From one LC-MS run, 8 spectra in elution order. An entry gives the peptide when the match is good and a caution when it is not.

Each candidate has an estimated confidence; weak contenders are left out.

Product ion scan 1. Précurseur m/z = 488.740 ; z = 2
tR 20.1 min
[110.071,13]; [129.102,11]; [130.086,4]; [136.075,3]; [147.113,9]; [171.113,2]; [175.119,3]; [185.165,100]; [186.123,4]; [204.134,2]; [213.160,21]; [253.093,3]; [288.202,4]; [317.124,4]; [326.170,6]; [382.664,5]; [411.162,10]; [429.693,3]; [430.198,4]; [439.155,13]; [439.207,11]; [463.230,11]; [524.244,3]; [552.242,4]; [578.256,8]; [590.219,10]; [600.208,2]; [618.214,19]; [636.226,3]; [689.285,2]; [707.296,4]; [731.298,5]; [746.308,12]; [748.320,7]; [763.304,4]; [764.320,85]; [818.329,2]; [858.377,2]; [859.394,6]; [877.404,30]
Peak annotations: 110.07 imm H, 129.10 y1-H2O, 130.09 y1-NH3, 136.08 imm Y, 147.11 y1, 171.11 internal-LG, 185.17 a2, 213.16 b2, 317.12 internal-H(ox)Y, 382.66 y6^2, 430.20 y7-H2O^2, 439.21 y7^2, 463.23 y3, 578.26 y4, 689.29 y5-H2O, 707.30 y5, 746.31 y6-H2O, 764.32 y6, 859.39 y7-H2O, 877.40 y7
Ranking:
  VLGEDH(ox)YK, 0.40

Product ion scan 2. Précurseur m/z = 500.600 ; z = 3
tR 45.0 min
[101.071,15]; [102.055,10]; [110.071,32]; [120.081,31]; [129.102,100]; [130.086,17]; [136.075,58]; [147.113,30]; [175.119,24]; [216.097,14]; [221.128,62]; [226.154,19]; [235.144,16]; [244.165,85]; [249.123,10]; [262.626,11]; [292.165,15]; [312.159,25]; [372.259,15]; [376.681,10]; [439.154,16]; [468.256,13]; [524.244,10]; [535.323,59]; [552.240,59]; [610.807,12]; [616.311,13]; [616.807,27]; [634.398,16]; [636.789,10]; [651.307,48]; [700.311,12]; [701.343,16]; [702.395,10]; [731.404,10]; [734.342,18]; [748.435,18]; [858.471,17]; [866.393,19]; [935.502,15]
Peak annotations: 102.06 imm E, 110.07 imm H, 129.10 y1-H2O, 130.09 y1-NH3, 136.08 imm Y, 147.11 y1, 216.10 internal-TN, 226.15 y2-H2O, 244.17 y2, 292.17 internal-YK, 372.26 y3, 376.68 b7^2, 439.15 b4, 524.24 a5, 535.32 y4, 552.24 b5, 634.40 y5, 651.31 b6, 731.40 y6-NH3, 734.34 b7-H2O, 748.44 y6, 866.39 b8
Ranking:
  N(deam)EHGLVTNVYKPK, 0.98
Mods: deamidation on N1
Intensity explained: 67%
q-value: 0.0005
From protein: Ferredoxin--NADP reductase, chloroplastic (AXG93_3612s1120, A0A176WBD1)

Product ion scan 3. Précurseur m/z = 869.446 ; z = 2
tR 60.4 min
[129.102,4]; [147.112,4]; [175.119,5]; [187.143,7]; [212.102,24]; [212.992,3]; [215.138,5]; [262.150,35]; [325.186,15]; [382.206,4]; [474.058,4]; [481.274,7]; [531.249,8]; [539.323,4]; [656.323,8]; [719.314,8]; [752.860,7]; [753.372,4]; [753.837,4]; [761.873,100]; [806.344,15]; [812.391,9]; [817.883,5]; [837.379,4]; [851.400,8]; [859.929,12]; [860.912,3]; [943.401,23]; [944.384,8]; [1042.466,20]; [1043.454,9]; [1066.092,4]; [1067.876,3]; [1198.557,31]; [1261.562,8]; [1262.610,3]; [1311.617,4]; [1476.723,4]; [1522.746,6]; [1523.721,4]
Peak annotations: 175.12 y1, 187.14 a2, 212.10 internal-PN, 215.14 b2, 262.15 y2, 325.19 internal-PNI, 382.21 internal-PNIG, 481.27 internal-PNIGV, 531.25 y5, 539.32 b5, 656.32 y13^2, 719.31 y7, 752.86 y15-H2O^2, 761.87 y15^2, 806.34 y8, 812.39 y16^2, 859.93 prec-H2O^2, 943.40 y9, 1042.47 y10, 1198.56 y12, 1522.75 y15
Ranking:
  LTPNIGVVHSGMGPDSR via the M+1 peak, 0.99
Mods: none
Intensity explained: 80%
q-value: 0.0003
From protein: Proteasome subunit alpha type (AXG93_3271s1310, A0A176VMP1)

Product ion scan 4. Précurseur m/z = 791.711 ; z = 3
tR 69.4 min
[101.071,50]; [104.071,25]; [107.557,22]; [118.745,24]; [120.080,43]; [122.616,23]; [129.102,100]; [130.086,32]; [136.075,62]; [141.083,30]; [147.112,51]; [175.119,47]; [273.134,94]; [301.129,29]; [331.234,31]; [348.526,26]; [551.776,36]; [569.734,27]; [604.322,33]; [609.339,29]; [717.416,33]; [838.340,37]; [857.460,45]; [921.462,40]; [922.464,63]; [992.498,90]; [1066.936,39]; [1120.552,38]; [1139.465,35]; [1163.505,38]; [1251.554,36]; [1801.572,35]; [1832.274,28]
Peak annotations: 101.07 imm Q, 129.10 y1-H2O, 130.09 y1-NH3, 147.11 y1, 273.13 a2, 301.13 b2, 331.23 y3, 551.78 y11-H2O^2, 569.73 b11^2, 604.32 y6, 717.42 y7, 921.46 y9, 922.46 y9 isotope, 992.50 y10, 1120.55 y11, 1251.55 b12
Ranking:
  NWSGHAGQQDGLQAGM(ox)LSADALK via the M+2 peak, 0.90
Mods: oxidation on M16
Intensity explained: 57%
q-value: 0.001

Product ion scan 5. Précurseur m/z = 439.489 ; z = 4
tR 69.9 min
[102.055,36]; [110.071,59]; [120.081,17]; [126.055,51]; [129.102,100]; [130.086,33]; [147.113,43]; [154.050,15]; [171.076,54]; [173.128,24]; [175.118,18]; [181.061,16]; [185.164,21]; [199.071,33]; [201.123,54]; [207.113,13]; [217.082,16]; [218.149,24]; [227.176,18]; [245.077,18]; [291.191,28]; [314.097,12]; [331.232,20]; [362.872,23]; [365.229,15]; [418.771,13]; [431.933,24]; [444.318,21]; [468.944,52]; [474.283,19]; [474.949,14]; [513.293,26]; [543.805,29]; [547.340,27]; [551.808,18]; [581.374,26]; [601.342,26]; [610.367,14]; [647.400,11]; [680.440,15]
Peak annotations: 102.06 a1, 110.07 imm H, 129.10 y1-H2O, 130.09 y1-NH3, 147.11 y1, 199.07 b2-H2O, 201.12 y2-NH3, 217.08 b2, 218.15 y2, 227.18 internal-IL, 245.08 internal-DE, 291.19 y5^2, 314.10 b3-H2O, 331.23 y3, 365.23 y10^3, 418.77 y8^2, 431.93 y12^3, 444.32 y4, 474.28 y9-H2O^2, 474.95 y13^3, 513.29 y14^3, 547.34 y10^2, 581.37 y5, 647.40 y12^2, 680.44 y6
Ranking:
  ESDESIKEGVVHILAK via the M+1 peak, 0.99
Mods: none
Intensity explained: 64%
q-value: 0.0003

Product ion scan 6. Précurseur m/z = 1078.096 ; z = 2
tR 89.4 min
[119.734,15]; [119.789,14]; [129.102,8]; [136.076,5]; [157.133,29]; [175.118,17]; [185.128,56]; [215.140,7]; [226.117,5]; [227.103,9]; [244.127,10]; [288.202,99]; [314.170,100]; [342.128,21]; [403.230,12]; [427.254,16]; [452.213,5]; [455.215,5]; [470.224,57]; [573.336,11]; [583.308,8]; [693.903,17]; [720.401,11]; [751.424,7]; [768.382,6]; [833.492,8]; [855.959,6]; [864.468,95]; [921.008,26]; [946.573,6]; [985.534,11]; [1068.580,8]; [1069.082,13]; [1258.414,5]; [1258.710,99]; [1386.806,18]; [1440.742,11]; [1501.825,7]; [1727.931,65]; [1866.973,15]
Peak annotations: 157.13 a2, 175.12 y1, 185.13 b2, 227.10 internal-PE, 244.13 internal-DK, 288.20 y2, 314.17 b3, 342.13 internal-PED, 403.23 y3, 427.25 b4, 455.22 internal-LPED, 470.22 internal-PEDK, 573.34 y5, 693.90 y12^2, 720.40 y6, 751.42 y13^2, 768.38 b7, 833.49 y7, 855.96 y15-NH3^2, 864.47 y15^2, 921.01 y16^2, 946.57 y8, 985.53 y17^2, 1068.58 prec-H2O^2, 1069.08 prec-NH3^2, 1258.71 y11, 1386.81 y12, 1501.83 y13, 1727.93 y15, 1866.97 b17
Ranking:
  AIELPEDKPTNLLFAVDIR via the M+1 peak, 0.99
Mods: none
Intensity explained: 91%
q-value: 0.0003

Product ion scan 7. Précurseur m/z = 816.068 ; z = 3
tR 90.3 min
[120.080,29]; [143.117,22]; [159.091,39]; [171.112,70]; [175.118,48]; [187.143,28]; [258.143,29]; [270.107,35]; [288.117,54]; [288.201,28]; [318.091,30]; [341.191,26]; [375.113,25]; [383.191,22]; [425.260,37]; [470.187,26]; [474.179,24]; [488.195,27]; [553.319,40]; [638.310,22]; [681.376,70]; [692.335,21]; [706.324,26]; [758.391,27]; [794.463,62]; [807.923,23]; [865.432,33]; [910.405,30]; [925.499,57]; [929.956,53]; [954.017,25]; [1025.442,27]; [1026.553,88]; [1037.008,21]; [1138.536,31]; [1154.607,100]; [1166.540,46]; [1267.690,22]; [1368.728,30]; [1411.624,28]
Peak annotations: 143.12 a2, 171.11 b2, 175.12 y1, 258.14 b3, 288.20 y2, 318.09 internal-SDD, 341.19 y5^2, 375.11 internal-GSDD, 425.26 y3, 470.19 b5-H2O, 488.20 b5, 553.32 y4, 681.38 y5, 758.39 y12^2, 794.46 y6, 807.92 y13^2, 865.43 y14^2, 925.50 y7, 929.96 y15^2, 1026.55 y8, 1037.01 y17^2, 1154.61 y9, 1166.54 y20^2, 1267.69 y10, 1368.73 y11
Ranking:
  IGSDDVEDVM(ox)TLQTMIQQHLR via the M+1 peak, 0.99
Mods: oxidation on M10
Intensity explained: 70%
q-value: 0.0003

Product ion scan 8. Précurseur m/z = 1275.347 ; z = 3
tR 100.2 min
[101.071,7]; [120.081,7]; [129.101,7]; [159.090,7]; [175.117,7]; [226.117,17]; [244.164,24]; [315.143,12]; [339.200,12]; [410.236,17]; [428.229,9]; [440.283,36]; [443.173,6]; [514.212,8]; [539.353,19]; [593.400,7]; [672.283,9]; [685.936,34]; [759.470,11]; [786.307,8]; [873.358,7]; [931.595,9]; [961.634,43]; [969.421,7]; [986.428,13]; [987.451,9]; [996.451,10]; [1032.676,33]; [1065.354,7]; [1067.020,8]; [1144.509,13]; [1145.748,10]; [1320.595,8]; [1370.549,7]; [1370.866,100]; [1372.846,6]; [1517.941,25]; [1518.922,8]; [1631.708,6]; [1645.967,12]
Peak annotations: 101.07 imm Q, 120.08 imm F, 129.10 y1-H2O, 159.09 imm W, 226.12 internal-PQ, 244.16 y2, 315.14 internal-WQ, 339.20 internal-PQI, 410.24 internal-PQIA, 428.23 internal-QLW, 440.28 y4, 443.17 b4, 514.21 b5, 539.35 y5, 672.28 b7, 685.94 y13^2, 759.47 y14^2, 786.31 b8, 873.36 b9, 961.63 y9, 969.42 b10-NH3, 986.43 b10, 1032.68 y10, 1144.51 b12, 1145.75 y11, 1370.87 y13, 1517.94 y14, 1631.71 b17-H2O, 1645.97 y15
Ranking:
  DPTEAGTNSLGTSGPTYTQLWQFPQIAPILVVPVPK via the M+1 peak, 0.90
Mods: none
Intensity explained: 86%
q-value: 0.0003

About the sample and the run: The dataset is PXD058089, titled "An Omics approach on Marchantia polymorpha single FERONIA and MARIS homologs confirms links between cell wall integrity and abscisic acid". In terms of species, the sample is from Marchantia polymorpha. Sample details: run type: fraction series; material: thallus with rhizoids; pooled conditions: Tak-1, Tak-2, Mpfer-1, Mpmri-1; extract: strong cation exchange fractionation; fraction: SCX fraction 8. Digestion protease: trypsin. The measurements used Q Exactive Plus as the mass spectrometer and HCD for fragmentation.